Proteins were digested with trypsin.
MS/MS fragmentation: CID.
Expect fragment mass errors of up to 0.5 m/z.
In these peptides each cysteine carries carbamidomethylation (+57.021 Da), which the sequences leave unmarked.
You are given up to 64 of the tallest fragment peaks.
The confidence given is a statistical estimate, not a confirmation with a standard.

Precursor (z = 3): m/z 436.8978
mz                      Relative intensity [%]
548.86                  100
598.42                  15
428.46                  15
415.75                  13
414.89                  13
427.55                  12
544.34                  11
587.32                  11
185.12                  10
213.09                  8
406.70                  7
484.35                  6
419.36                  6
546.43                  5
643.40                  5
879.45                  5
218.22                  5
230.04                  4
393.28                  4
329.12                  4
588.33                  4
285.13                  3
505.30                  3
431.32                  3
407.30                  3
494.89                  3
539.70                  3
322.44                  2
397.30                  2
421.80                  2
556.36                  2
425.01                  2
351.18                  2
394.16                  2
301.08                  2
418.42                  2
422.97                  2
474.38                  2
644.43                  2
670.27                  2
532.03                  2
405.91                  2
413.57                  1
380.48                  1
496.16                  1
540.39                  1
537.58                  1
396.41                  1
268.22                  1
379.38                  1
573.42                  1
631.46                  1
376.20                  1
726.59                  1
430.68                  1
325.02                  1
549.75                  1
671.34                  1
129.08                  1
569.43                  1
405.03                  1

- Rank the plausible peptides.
  LVESREVYDAK 98%

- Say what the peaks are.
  {"y(9)^2": 548.86, "y(10)^2": 598.42, "a(2)": 185.12, "b(2)": 213.09, "y(8)^2": 484.35, "b(9)^2": 546.43, "y(2)": 218.22, "b(7)^2": 407.30}